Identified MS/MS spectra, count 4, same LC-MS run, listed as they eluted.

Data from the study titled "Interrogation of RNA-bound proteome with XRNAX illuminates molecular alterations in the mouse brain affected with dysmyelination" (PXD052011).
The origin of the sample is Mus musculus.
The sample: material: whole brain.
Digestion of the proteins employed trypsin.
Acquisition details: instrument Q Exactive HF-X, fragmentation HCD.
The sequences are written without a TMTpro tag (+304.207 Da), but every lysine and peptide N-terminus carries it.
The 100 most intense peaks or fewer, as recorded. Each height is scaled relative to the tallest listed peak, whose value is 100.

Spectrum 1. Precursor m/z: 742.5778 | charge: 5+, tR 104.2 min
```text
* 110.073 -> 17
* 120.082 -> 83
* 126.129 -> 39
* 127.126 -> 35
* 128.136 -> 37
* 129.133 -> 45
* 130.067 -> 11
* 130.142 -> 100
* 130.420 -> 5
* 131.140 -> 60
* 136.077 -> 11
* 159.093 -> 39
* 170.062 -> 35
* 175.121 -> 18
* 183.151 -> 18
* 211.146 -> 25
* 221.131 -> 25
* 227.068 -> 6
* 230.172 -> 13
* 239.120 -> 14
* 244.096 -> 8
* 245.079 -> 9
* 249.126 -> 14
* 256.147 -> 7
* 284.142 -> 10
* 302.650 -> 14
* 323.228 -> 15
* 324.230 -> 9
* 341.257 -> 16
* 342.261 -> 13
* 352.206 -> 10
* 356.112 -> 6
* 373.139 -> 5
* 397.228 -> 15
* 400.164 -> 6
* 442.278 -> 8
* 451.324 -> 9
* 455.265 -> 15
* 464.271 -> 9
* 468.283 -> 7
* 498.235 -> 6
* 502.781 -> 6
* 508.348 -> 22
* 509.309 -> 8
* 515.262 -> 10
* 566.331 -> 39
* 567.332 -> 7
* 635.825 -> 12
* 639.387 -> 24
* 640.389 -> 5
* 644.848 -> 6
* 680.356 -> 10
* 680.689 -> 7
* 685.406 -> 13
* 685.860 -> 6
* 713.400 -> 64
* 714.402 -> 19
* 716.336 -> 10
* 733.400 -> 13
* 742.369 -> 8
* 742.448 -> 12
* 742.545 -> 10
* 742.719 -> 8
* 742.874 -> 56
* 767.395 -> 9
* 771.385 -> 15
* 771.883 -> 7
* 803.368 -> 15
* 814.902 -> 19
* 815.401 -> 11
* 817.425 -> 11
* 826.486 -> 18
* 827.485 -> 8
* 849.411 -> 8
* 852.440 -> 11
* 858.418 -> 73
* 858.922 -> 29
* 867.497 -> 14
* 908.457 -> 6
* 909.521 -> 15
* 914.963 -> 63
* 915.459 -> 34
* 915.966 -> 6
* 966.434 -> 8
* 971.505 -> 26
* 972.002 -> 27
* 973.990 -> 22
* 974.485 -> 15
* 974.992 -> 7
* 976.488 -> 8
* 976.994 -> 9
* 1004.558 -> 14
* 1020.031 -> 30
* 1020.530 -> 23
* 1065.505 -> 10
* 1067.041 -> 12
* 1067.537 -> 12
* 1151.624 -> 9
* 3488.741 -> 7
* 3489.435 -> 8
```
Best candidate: GFGFITFEDEQSVDQAVNMHFHDIMGK picked at isotope +1
Est. probability: 0.98
Not ruled out: none found
Assigned peaks: 110.073 is immonium H, 120.082 is immonium F, 126.129 is reporter ion, 127.126 is reporter ion, 128.136 is reporter ion, 129.133 is reporter ion, 130.142 is reporter ion, 131.140 is reporter ion, 373.139 is int. DEQ, 400.164 is int. FHD, 451.324 is y1, 502.781 is y6++, 508.348 is y2, 509.309 is b2, 566.331 is b3, 567.332 is b3 isotope, 639.387 is y3, 640.389 is y3 isotope, 644.848 is y8++, 685.406 is a4, 713.400 is b4, 714.402 is b4 isotope, 767.395 is y10++, 826.486 is b5, 827.485 is b5 isotope, 852.440 is y12++, 867.497 is y5, 909.521 is b6-H2O, 973.990 is y14++, 974.485 is y14++ isotope, 974.992 is y14++ 2nd isotope, 1004.558 is y6, 1067.041 is y16++, 1067.537 is y16++ isotope, 1151.624 is y7

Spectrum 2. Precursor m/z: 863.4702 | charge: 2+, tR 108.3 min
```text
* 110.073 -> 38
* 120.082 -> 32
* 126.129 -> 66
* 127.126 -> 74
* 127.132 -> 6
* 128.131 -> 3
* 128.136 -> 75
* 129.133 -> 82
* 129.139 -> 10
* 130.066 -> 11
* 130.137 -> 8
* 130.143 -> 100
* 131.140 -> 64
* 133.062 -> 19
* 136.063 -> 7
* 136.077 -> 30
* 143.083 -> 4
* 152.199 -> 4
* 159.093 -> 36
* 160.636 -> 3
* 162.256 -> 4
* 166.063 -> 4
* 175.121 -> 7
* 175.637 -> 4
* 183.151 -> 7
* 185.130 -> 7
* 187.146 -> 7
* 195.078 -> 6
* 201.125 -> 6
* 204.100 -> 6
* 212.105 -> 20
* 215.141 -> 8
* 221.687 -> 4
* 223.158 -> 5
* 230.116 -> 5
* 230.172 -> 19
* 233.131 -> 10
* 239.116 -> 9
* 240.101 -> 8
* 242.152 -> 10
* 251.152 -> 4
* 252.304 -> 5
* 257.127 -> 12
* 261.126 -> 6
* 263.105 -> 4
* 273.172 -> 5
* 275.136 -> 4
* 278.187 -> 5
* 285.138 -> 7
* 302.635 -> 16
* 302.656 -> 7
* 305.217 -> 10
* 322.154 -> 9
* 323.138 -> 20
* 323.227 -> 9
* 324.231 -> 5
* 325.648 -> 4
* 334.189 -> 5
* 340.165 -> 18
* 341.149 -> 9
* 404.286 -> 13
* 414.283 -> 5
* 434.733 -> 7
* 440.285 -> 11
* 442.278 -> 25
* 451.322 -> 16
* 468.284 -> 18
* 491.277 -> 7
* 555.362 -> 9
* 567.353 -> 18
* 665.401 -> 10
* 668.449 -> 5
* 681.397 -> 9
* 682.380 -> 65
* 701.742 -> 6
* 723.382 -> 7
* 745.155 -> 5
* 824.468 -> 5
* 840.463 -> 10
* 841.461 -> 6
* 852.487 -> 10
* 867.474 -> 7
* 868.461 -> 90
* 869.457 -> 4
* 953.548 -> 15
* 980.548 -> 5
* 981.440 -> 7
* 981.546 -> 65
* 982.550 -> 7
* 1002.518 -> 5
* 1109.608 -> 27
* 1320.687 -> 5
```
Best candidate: YVN(+0.98)WIQQTIAAN
Est. probability: 0.99
Not ruled out: none found
Assigned peaks: 126.129 is reporter ion, 127.126 is reporter ion, 127.132 is reporter ion, 128.131 is reporter ion, 128.136 is reporter ion, 129.133 is reporter ion, 129.139 is reporter ion, 130.137 is reporter ion, 130.143 is reporter ion, 131.140 is reporter ion, 136.077 is immonium Y, 143.083 is int. AA, 159.093 is immonium W, 185.130 is int. IA, 187.146 is int. TI-CO, 204.100 is y2, 212.105 is int. QT-H2O, 215.141 is int. TI, 230.116 is int. QT, 242.152 is int. IQ, 257.127 is y3-H2O, 275.136 is y3, 305.217 is tag ion, 440.285 is a1, 468.284 is b1, 567.353 is b2, 682.380 is b3, 840.463 is y8-H2O, 841.461 is y8-H2O isotope, 868.461 is b4, 869.457 is b4 isotope, 953.548 is a5, 981.546 is b5, 982.550 is b5 isotope, 1109.608 is b6

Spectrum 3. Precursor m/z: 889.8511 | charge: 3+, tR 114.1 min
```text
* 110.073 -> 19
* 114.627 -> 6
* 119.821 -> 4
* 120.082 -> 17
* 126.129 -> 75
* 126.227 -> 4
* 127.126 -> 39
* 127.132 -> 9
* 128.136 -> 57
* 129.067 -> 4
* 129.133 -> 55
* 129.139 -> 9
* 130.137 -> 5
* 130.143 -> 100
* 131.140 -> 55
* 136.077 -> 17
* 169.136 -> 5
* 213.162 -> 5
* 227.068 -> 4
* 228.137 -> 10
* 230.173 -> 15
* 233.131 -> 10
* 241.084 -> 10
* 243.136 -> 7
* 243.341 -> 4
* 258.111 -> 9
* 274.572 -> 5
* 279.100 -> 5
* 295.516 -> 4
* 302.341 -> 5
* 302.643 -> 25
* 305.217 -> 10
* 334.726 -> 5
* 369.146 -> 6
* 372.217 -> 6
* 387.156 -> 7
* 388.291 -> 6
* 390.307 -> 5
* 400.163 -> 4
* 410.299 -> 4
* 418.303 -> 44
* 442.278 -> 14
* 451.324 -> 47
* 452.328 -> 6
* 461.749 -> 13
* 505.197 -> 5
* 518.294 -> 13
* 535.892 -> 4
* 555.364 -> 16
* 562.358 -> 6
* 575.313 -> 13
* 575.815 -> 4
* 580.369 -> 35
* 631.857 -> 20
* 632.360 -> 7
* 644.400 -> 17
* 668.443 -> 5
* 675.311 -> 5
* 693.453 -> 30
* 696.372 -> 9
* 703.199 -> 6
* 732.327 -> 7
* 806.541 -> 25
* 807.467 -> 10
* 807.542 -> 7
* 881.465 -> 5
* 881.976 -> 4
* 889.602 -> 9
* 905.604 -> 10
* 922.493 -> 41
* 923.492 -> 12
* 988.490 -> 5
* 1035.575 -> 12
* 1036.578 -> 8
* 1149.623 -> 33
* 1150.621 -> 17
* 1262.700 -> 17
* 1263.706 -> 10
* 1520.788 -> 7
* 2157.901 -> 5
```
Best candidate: LPEYDLNIEEQLVLIEK picked at isotope +1
Est. probability: 0.95
Not ruled out: LPEYDLNIEEQ(+0.98)LVLIEK 0.05
The 1 Da shift has two readings: isotope or deamidation.
Assigned peaks for the leading candidate: 126.129 is reporter ion, 127.126 is reporter ion, 127.132 is reporter ion, 128.136 is reporter ion, 129.133 is reporter ion, 129.139 is reporter ion, 130.137 is reporter ion, 130.143 is reporter ion, 131.140 is reporter ion, 136.077 is immonium Y, 213.162 is int. LV, 228.137 is int. LN, 243.136 is int. IE, 258.111 is int. EQ, 279.100 is int. YD, 305.217 is tag ion, 369.146 is int. EEQ-H2O, 387.156 is int. EEQ, 390.307 is a1, 418.303 is b1, 451.324 is y1, 452.328 is y1 isotope, 505.197 is int. PEYD, 562.358 is y2-H2O, 580.369 is y2, 644.400 is b3, 693.453 is y3, 732.327 is int. PEYDLN, 806.541 is y4, 807.467 is b4, 807.542 is y4 isotope, 905.604 is y5, 922.493 is b5, 923.492 is b5 isotope, 1035.575 is b6, 1036.578 is b6 isotope, 1149.623 is b7, 1150.621 is b7 isotope, 1262.700 is b8, 1263.706 is b8 isotope, 1520.788 is b10

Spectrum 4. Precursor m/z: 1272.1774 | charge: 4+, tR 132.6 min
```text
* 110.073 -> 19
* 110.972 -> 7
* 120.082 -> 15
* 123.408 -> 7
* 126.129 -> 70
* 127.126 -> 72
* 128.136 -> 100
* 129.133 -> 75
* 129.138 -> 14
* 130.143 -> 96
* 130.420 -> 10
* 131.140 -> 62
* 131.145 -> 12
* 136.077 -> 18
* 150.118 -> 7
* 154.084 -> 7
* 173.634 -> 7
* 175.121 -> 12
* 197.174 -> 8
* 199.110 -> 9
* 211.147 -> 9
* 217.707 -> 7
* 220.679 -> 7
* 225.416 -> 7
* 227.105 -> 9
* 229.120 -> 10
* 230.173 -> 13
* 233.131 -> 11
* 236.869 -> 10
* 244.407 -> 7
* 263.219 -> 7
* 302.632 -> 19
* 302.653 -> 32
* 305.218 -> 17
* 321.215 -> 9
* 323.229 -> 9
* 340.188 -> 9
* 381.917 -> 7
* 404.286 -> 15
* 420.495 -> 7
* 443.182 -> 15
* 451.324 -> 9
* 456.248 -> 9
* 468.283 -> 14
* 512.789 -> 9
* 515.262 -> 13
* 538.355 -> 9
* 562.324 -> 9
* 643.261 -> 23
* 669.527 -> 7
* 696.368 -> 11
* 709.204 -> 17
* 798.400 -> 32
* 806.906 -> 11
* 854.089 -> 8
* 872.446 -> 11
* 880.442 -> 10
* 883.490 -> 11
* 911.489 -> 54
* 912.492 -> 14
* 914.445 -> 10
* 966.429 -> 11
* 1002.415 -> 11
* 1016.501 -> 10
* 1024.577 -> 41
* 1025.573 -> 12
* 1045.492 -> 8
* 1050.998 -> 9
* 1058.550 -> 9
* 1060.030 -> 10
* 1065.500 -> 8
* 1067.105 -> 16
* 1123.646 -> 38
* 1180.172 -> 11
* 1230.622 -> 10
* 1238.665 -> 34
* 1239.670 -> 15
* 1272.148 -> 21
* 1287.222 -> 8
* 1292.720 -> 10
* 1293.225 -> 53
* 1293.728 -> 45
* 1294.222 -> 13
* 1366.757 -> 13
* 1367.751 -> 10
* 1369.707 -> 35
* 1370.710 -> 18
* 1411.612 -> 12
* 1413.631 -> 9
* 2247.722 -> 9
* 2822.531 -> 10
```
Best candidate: YSDQLIVDMPTEDAELDLFPELIGTEEIIKEEEYGK picked at isotope +1
Est. probability: 0.90
Not ruled out: none found
Assigned peaks: 120.082 is immonium F, 126.129 is reporter ion, 127.126 is reporter ion, 128.136 is reporter ion, 129.133 is reporter ion, 129.138 is reporter ion, 130.143 is reporter ion, 131.140 is reporter ion, 131.145 is reporter ion, 136.077 is immonium Y, 305.218 is tag ion, 340.188 is int. PEL, 443.182 is int. PTED, 451.324 is y1, 456.248 is y5-H2O++, 468.283 is b1, 643.261 is int. PTEDAE, 798.400 is b4, 883.490 is a5, 911.489 is b5, 912.492 is b5 isotope, 1024.577 is b6, 1025.573 is b6 isotope, 1058.550 is y6, 1067.105 is y13++, 1123.646 is b7, 1180.172 is y15++, 1238.665 is b8, 1239.670 is b8 isotope, 1293.225 is y17++, 1293.728 is y17++ isotope, 1294.222 is y17++ 2nd isotope, 1366.757 is y18++, 1369.707 is b9, 1370.710 is b9 isotope